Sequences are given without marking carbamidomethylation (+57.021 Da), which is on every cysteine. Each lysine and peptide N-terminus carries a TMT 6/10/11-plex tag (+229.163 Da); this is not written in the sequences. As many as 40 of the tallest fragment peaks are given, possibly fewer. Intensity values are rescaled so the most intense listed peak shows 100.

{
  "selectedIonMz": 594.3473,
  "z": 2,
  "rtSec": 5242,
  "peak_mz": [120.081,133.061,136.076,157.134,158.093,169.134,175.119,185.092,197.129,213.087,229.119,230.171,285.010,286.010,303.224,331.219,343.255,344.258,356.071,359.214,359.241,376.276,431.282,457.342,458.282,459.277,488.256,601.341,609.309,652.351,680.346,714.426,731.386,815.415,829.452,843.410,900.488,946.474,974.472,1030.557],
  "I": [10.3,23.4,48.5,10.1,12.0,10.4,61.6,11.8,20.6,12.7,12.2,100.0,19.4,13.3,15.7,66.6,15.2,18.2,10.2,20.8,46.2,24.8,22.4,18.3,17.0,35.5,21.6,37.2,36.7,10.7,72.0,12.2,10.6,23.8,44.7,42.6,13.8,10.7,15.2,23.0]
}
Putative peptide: EELIDAIR - 65% / EEIIDAIR - 30%
Mass alone cannot separate the I and L versions.
Measured neutral mass: 1186.680 Da
Assigned peaks, taking the likeliest candidate: 175.119 y1+ | 359.241 y3+ | 359.214 b1+ | 488.256 b2+ | 601.341 b3+ | 714.426 b4+ | 829.452 b5+ | 900.488 b6+ | 158.093 y1-NH3+ | 331.219 a1+ | 230.171 tag ion

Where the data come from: Taxon: Mus musculus. Recorded for this sample: material: spinal cord, Triton X-100 insoluble fraction; extract: 0.5% Triton X-100 insoluble fraction. The enzyme used for digestion was trypsin. The data come from Orbitrap Fusion Lumos.